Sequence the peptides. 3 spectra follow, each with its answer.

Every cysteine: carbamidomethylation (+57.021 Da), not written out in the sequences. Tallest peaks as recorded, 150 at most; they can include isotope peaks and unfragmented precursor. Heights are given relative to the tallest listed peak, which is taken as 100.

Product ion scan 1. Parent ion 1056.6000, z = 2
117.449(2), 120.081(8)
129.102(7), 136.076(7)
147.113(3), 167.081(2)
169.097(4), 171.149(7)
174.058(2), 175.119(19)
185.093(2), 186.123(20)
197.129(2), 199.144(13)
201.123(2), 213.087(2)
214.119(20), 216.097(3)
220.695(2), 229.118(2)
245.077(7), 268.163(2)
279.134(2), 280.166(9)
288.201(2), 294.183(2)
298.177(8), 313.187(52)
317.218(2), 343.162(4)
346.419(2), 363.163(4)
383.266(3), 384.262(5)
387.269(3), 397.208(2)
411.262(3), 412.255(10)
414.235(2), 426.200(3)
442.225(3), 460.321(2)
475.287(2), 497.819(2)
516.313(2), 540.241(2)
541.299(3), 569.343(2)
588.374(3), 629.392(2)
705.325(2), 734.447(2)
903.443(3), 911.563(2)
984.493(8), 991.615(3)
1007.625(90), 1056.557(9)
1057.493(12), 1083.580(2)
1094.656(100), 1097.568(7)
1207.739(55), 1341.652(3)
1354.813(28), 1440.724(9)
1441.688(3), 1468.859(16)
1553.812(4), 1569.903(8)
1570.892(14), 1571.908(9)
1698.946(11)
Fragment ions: y1 175.119; y3 387.269; y4 516.313; y5 629.392; y9 1007.625; y10 1094.656; y11 1207.739; y12 1354.813; y13 1468.859; y14 1569.903; y15 1698.946; b2 199.144; b3 313.187; b4 412.255; b5 541.299; a2 171.149; a4 384.262; int SP-18 167.081; int PA 169.097; int SP 185.093; int VN-28 186.123; int IS 201.123; int VN 214.119; int TN 216.097; int VE 229.118; int ISP-18 280.166; int ISP 298.177; int NVE 343.162; int TNF 363.163; int VNVE 442.225; Imm-F 120.081; y14 13C 1570.892; y14 13C2 1571.908
Best hit: VVNVETNFISPPALLELVR selected as M+2
How sure: 99%
Alternatives: none in contention

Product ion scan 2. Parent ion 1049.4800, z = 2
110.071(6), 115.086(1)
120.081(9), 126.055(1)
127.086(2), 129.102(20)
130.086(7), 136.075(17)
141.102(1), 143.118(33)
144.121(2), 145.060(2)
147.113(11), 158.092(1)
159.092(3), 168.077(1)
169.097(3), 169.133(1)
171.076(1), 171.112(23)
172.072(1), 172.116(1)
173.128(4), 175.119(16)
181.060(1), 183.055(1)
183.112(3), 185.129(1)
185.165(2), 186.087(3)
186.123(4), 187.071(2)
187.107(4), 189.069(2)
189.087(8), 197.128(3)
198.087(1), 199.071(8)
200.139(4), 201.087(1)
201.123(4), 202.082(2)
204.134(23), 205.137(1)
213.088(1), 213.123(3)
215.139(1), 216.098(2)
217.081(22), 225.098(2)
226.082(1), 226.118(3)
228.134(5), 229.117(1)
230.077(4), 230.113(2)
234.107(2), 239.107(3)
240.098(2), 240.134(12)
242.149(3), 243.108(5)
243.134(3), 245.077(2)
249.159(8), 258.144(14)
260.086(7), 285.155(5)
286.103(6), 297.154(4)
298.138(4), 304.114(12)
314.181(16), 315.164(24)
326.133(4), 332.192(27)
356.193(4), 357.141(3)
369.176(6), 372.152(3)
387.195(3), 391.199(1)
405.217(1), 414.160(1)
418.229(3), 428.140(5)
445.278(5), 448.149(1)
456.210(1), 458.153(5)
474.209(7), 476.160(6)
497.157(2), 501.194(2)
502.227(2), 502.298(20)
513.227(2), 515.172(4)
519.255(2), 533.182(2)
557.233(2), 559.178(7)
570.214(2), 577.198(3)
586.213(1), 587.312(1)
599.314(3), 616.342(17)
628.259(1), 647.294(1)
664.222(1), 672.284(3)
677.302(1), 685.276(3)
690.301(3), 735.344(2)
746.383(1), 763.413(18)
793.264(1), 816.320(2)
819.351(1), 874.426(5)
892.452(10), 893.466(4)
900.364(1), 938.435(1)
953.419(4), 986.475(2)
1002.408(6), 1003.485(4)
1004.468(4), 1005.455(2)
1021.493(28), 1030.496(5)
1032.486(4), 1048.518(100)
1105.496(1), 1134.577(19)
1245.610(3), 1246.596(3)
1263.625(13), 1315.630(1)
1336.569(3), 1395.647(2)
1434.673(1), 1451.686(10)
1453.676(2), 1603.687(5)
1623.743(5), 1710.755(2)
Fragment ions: y1 147.113; y2 204.134; y3 332.192; y4 445.278; y5 502.298; y6 616.342; y7 763.413; y8 892.452; y9 1021.493; y10 1134.577; y11 1263.625; y13 1451.686; y15 1623.743; y16 1710.755; b2 171.112; b3 258.144; y1-18 129.102; y1-17 130.086; y2-18 186.123; y2-17 187.107; y3-18 314.181; y3-17 315.164; y6-17 599.314; y7-17 746.383; y9-18 1003.485; y9-17 1004.468; y11-18 1245.610; y11-17 1246.596; y13-17 1434.673; b3-18 240.134; b4-18 369.176; b5-18 456.210; b6-18 513.227; b7-18 628.259; b8-18 685.276; b9-18 816.320; a2 143.118; int SG 145.060; int QG-28 158.092; int NG 172.072; int QG 186.087; int GM 189.069; int SE-28 189.087; int SE-18 199.071; int EI-28 215.139; int SE 217.081; int GDG 230.077; int IQ 242.149; int EI 243.134; int SGD 260.086; int NGI 285.155; int SES-18 286.103; int SES 304.114; int GIQG 356.193; Imm-F 120.081; a2 13C 144.121; b2 13C 172.116; y2 13C 205.137; y8 13C 893.466; y9-17 13C 1005.455
Best hit: AVSESGDGMEIEEFNGIQGK selected as M+1
How sure: 99%
Alternatives: none in contention

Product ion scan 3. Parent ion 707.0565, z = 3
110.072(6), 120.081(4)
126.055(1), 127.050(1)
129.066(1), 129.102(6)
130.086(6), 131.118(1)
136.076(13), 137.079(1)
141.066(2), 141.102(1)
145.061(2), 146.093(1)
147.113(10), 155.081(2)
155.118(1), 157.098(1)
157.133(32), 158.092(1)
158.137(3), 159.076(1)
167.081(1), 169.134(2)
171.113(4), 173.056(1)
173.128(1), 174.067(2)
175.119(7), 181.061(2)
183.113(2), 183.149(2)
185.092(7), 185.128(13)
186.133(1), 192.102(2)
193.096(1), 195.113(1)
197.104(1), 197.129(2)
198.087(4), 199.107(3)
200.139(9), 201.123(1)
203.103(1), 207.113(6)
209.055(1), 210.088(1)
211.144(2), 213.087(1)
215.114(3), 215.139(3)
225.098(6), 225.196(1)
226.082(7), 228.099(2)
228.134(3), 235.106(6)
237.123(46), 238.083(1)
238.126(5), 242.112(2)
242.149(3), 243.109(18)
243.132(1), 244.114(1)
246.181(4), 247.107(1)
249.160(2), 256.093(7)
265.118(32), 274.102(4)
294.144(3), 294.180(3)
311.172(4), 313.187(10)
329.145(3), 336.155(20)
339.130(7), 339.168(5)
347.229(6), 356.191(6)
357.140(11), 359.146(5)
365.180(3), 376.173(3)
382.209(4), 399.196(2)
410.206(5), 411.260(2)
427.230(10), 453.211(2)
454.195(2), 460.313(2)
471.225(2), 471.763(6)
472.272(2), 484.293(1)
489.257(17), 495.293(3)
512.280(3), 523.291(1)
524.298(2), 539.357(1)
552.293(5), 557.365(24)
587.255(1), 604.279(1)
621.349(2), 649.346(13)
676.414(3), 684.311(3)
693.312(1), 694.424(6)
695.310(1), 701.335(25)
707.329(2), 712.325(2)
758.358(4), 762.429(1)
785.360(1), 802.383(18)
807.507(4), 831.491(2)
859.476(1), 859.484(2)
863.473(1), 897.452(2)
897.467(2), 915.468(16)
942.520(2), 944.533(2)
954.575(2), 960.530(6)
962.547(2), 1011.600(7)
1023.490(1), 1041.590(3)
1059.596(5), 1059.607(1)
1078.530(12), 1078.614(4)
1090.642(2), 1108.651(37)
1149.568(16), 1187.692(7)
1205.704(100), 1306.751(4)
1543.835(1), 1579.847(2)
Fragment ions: y1 147.113; y2 246.181; y3 347.229; y4 460.313; y5 557.365; y6 694.424; y7 807.507; y8 954.575; y9 1011.600; y10 1108.651; y11 1205.704; y12 1306.751; y15 1579.847; b2 185.128; b3 313.187; b4 427.230; y1-18 129.102; y1-17 130.086; y5-18 539.357; y6-18 676.414; y10-18 1090.642; y11-18 1187.692; b4-17 410.206; b5-17 523.291; a2 157.133; int N[Deamidated]GT-18 256.093; int N[Deamidated]GT 274.102; int IQN 356.191; int PPGF 399.196; int PLTV 411.260; int QNIN[Deamidated] 471.225; int PPGFL 512.280; int PGFLH 552.293; int PPGFLH 649.346; Imm-H 110.072; Imm-F 120.081; a2 13C 158.137; b2 13C 186.133
Best hit: AIQNIN[Deamidated]GTTPPGFLHPLTVK
How sure: 95%
Alternatives: none in contention

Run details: Species listed for the study: Spodoptera frugiperda and Trichoplusia ni. Recorded for this sample: strain: Sf21; material: cells; extract: tryptic peptides, high pH reversed-phase prefractionated; method: MaxQuant Andromeda peak list, HCD FTMS. Proteins were cut into peptides with trypsin. Note that fragments of known charge are reported as if singly charged.